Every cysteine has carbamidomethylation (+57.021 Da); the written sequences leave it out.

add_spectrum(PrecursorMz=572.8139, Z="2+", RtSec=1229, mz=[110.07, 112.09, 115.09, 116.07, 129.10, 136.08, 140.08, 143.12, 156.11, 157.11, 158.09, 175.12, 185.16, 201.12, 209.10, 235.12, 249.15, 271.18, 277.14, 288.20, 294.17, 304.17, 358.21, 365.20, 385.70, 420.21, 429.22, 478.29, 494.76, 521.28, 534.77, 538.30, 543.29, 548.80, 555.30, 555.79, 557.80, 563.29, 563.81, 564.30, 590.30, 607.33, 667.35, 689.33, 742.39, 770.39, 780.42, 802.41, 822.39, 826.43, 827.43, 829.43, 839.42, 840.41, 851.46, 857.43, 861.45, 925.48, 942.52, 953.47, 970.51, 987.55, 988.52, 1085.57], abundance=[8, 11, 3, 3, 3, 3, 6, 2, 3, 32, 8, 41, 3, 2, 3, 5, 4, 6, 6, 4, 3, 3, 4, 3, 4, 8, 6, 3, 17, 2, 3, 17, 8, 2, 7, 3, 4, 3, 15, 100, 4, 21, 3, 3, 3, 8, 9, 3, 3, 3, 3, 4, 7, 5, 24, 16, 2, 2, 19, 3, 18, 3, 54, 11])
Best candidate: RHALEYSLR
Certainty: 99%
Modified residues: none | Calculated mass: 1143.6149 Da | Precursor mass error: -1.4 ppm | Explained intensity: 84% | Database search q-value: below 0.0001 | From protein: Limbic system-associated membrane protein (Lsamp, Q8BLK3) | Position in protein: 89-97 | Residues the ladder does not order: none
Annotated peaks: {"y1": 175.12, "y2": 288.20, "y4": 538.30, "y5": 667.35, "y6": 780.42, "y7": 851.46, "y8": 988.52, "y8(2+)": 494.76, "b2": 294.17, "b3": 365.20, "b4": 478.29, "b5": 607.33, "b5(2+)": 304.17, "b6": 770.39, "b6(2+)": 385.70, "b7": 857.43, "b7(2+)": 429.22, "b8": 970.51, "y1-H2O": 157.11, "y1-NH3": 158.09, "y2-NH3": 271.18, "y3-NH3": 358.21, "y4-NH3": 521.28, "b2-NH3": 277.14, "b5-NH3": 590.30, "b7-H2O": 839.42, "b7-NH3": 840.41, "b7-H2O(2+)": 420.21, "b8-NH3": 953.47, "a7": 829.43, "a8": 942.52, "parent-H2O(2+)": 563.81, "parent-NH3(2+)": 564.30, "int SL": 201.12, "int HA": 209.10, "immonium H": 110.07, "immonium R-NH3": 112.09, "immonium Y": 136.08}

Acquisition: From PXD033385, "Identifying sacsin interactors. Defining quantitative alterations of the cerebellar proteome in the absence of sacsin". The study covers Homo sapiens and Mus musculus. Experimental condition: strain: C57BL/6; material: cerebellum; genotype: wild type; extract: whole tissue lysate (8 M urea); method: Orbitrap Exploris 480. The digestion used trypsin. Frag. method: HCD.